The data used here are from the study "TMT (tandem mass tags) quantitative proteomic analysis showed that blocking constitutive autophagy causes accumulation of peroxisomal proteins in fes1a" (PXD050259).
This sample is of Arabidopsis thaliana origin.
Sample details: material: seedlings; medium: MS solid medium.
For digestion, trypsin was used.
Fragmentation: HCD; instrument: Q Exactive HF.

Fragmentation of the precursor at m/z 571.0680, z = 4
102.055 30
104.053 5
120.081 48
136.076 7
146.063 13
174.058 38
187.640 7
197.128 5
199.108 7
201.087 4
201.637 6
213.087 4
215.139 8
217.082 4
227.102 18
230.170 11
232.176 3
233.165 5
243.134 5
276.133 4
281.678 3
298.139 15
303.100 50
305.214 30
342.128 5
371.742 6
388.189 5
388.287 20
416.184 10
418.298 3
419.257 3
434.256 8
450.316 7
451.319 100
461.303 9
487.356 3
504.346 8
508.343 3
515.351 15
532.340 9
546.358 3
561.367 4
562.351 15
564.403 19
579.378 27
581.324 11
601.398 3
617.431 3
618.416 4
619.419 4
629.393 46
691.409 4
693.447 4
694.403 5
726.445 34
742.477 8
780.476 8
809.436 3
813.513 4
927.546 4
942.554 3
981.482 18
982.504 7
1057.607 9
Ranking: {"[TMTpro]-PLNLAEDPEAFSELK[TMTpro]": "99%"}
Mods: a TMTpro tag on the N-terminus and a TMTpro tag on K15 | Elemental formula: C91[13C]14H167N19[15N]4O32 | Mass error: -3.0 ppm | Share of listed intensity explained: 43% | Backbone bonds with an ion: 10 of 14 | Precursor neutral mass: 2280.243 Da | Peptide ends: one end was not made by the enzyme | Order not shown by the fragments: P1-L2, D7-A10
Fragment ions: 451.32 [y1 +K[TMTpro]], 564.40 [y2 +L], 693.45 [y3 +E], 780.48 [y4 +S], 927.55 [y5 +F], 515.35 [b2 +[TMTpro]-PL], 629.39 [b3 +N], 742.48 [b4 +L], 813.51 [b5 +A], 942.55 [b6 +E], 487.36 [a2], 601.40 [a3], 298.14 [int. PEA], 342.13 [int. EDP], 102.06 [imm E], 120.08 [imm F], 305.21 [whole tag]